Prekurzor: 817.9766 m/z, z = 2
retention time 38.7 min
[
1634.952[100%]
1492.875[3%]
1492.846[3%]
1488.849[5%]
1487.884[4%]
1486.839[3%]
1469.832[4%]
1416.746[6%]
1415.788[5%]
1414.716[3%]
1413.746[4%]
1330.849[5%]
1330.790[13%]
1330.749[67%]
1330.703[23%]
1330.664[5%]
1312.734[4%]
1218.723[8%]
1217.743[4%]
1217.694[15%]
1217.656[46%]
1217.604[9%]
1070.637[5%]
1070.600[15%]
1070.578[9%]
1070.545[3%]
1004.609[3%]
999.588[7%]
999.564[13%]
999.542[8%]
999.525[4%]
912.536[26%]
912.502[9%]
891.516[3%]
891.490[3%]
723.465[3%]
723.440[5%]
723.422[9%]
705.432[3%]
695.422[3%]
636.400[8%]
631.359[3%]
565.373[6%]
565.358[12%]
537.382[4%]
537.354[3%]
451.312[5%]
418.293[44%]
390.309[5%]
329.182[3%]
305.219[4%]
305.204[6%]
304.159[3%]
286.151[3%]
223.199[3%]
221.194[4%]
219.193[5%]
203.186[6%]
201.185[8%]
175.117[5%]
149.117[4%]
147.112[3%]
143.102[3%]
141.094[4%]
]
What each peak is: 175.117 (y1); 631.359 (y5); 912.536 (y8); 999.564 (y9); 1070.600 (y10); 1217.656 (y11); 418.293 (b1); 565.358 (b2); 636.400 (b3); 723.440 (b4); 891.516 (b6); 1004.609 (b7); 286.151 (y2-NH3); 705.432 (b4-H2O); 390.309 (a1); 1634.952 (parent); 329.182 (internal ISQ)
Best hit: (itraq8)-LFASPAISQLQR 0.99
Theoretical neutral mass: 1633.9458 Da; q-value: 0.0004; Source protein: Alpha-2-macroglobulin (A2M, A0ABI7YCN6); Position in protein: 694-705; Species: Felis catus; Measured neutral mass: 1633.939 Da

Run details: Derived from Felis catus. Tissue lysed in urea/thiourea, trypsin digestion, 8-plex iTRAQ labelling, SCX into 20 fractions, nanoLC on C18, TripleTOF 5600 data-dependent acquisition. The sample: time: 7 days post-infection. The digestion used trypsin. Acquired on TripleTOF 5600.